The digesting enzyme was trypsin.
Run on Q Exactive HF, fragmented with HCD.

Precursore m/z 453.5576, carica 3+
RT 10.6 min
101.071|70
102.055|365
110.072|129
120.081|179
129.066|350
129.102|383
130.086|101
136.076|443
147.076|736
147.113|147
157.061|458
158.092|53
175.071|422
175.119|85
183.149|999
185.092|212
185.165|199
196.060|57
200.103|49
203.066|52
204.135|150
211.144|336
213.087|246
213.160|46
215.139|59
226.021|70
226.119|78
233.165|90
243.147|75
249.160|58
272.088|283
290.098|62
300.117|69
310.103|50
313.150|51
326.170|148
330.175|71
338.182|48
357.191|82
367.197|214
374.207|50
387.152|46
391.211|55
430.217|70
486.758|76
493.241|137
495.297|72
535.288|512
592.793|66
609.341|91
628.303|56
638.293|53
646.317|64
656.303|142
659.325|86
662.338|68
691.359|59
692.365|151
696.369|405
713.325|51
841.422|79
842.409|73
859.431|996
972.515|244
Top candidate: SSDPIYSNKYGK
Probability: 0.99
Mods: none
Chemical formula: C60H91N15O21
Calculated mass: 1357.6514 Da
Share of listed intensity explained: 74%
Cleavages seen: 10 of 11
Neutral mass: 1357.651 Da
Matched peaks:
y1+ +K	147.113
y2+ +G	204.135
y3+ +Y	367.197
y4+ +K	495.297
y5+ +N	609.341
y6+ +S	696.369
y7+ +Y	859.431
y7++	430.217
y8+ +I	972.515
y8++	486.758
y9++ +P	535.288
y9+++	357.191
b2+ +SS	175.071
b3+ +D	290.098
b4+ +P	387.152
y1-H2O+	129.102
y1-NH3+	130.086
y7-H2O+	841.422
y7-NH3+	842.409
b2-H2O+	157.061
b3-H2O+	272.088
a2+	147.076
internal PI-CO	183.149
internal DP-CO	185.092
internal SD	203.066
internal PI	211.144
internal DP	213.087
internal NK	243.147
internal SDP	300.117
internal DPI	326.170
internal SNK	330.175
internal PIY	374.207
internal YSNK	493.241
Imm-Y	136.076